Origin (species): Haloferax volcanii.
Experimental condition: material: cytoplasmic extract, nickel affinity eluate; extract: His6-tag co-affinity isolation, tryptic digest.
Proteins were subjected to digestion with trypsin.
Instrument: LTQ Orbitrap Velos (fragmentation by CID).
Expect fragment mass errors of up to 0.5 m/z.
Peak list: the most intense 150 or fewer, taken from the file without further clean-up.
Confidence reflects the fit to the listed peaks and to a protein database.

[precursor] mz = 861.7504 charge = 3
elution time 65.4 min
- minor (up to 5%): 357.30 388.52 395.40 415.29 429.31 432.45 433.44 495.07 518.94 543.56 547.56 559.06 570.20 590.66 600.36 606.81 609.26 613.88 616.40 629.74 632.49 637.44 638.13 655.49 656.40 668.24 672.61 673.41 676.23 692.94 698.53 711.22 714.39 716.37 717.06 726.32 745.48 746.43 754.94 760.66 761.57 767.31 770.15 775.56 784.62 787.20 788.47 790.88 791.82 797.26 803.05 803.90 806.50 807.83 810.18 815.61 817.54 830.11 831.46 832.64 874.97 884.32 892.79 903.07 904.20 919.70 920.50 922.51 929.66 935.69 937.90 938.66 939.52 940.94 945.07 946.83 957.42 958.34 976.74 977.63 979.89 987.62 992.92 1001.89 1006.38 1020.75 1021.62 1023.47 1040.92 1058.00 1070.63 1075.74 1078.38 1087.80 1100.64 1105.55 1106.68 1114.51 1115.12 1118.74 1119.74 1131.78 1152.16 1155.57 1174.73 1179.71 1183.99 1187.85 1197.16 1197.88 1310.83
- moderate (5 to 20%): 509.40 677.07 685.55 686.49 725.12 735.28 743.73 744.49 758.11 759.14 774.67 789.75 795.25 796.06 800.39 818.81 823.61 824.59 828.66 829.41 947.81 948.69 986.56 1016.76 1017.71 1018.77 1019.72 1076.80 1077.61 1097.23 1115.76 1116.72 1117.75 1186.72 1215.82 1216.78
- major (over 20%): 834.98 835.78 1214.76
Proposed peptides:
1) AERWEQGEEVPHVVNFEDRTR (0.99)
Theoretical neutral mass: 2582.2262 Da; Precursor mass error: +1.2 ppm; Bond coverage: 7 of 20; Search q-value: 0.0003; Neutral mass: 2582.229 Da; Residues whose order the peaks leave open: A1-E2, R3-E8, P11-H12, V13-N15, F16-D18, R19-R21
Fragment assignments: 1214.76 [b10]; 1115.76 [b9]; 685.55 [y11++]; 1215.82 [b10 isotope]; 735.28 [y12++]; 725.12 [b12++]; 986.56 [b8]; 795.25 [y19+++]; 947.81 [y16-H2O++]; 1116.72 [b9 isotope]; 1076.80 [b18++]; 823.61 [y6]; 432.45 [y3]; 987.62 [b8 isotope]